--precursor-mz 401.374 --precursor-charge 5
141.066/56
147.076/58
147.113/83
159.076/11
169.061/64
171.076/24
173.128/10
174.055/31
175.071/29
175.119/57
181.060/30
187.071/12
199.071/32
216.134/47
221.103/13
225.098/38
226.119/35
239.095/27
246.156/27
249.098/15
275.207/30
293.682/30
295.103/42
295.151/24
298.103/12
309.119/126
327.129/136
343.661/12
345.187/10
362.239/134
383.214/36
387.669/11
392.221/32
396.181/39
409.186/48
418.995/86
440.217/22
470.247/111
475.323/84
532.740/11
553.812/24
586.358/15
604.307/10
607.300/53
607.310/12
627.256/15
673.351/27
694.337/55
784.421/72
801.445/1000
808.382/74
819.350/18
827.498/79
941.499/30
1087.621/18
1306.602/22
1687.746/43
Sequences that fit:
#1 EGEDEHPQC[+57.0215]LNSHSHAR - 99%
Calculated monoisotopic mass: 2001.8347 Da
Matched intensity: 18%
Source protein: Leukocyte immunoglobulin-like receptor subfamily A member 3 (LILRA3, Q8N6C8)
Location: 159-175
Taxon: Homo sapiens
Residues the ladder does not order: E1-G2, D4-H6, P7-L10
Fragment annotation:
- 175.119: y1
- 246.156: y2
- 383.214: y3
- 470.247: y4
- 607.310: y5
- 694.337: y6
- 808.382: y7
- 1306.602: y11
- 1687.746: y14
- 187.071: b2
- 295.151: y5-H2O 2+
- 396.181: y7-NH3 2+
- 532.740: y9-NH3 2+
- 169.061: b2-H2O
- 298.103: b3-H2O
- 159.076: a2

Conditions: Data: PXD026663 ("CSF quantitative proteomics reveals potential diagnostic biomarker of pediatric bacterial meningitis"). Material from Homo sapiens was analysed. Sample details: material: cerebrospinal fluid. Digestion of the proteins employed trypsin. For these measurements the instrument was Q Exactive. These are deconvoluted peaks, so an ion of higher charge, the precursor included, can appear at its 1+ m/z.